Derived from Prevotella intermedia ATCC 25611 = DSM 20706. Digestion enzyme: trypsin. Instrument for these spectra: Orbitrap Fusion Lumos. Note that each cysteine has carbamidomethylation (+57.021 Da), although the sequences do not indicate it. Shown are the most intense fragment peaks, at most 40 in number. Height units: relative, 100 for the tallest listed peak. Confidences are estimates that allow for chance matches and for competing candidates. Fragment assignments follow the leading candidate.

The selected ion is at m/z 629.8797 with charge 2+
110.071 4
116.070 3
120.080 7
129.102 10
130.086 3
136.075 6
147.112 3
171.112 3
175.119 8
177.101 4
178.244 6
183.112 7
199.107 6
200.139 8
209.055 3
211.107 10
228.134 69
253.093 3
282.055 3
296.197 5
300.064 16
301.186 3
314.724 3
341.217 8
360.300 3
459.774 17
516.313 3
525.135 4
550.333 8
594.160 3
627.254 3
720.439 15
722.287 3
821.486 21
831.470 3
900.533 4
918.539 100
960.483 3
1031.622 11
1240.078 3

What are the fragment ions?
175.119  y1
550.333  y4
720.439  y6
821.486  y7
918.539  y8
459.774  y8^2
1031.622  y9
516.313  y9^2
228.134  b2
341.217  b3
900.533  y8-H2O
211.107  b2-NH3
200.139  a2
171.112  int. GL
199.107  int. PT
136.075  Imm-Y

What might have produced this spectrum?
LNLPTGLYIVR, probability 99%

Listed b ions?
b2 and b3.